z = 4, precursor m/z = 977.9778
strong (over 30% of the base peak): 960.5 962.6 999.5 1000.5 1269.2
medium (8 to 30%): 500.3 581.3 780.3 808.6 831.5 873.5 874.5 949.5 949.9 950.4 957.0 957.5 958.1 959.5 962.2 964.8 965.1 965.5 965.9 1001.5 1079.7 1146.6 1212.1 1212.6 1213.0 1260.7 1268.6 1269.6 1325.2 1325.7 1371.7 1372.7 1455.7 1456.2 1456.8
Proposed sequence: [+304.2054]-ADNNFNK[+304.2054]EQQN[+0.9840]AFYEILNM[+15.9949]PNLNEEQR (20%) or [+304.2054]-ADNNFN[+0.9840]K[+304.2054]EQQNAFYEILNM[+15.9949]PNLNEEQR (15%) or [+304.2054]-ADN[+0.9840]NFNK[+304.2054]EQQNAFYEILNM[+15.9949]PNLNEEQR (15%) or [+304.2054]-ADNN[+0.9840]FNK[+304.2054]EQQNAFYEILNM[+15.9949]PNLNEEQR (15%) or other (35%)
Neutral mass: 3907.882 Da
Identified fragments, assuming the first: 999.5 (y(8)), 1000.5 (y(8) isotope), 962.6 (b(6)-H2O), 1212.1 (b(15)++), 500.3 (y(8)++), 1268.6 (b(16)++), 1325.2 (b(17)++), 1260.7 (y(10)), 1455.7 (b(19)++), 808.6 (y(13)++), 957.0 (b(11)++), 1146.6 (y(9))

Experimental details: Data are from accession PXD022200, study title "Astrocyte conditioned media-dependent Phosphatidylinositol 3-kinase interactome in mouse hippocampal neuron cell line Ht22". organism=Mus musculus. Proteins were digested with trypsin. Instrument: Orbitrap Fusion; fragmentation: CID. Fragment m/z values are accurate only to about 0.5.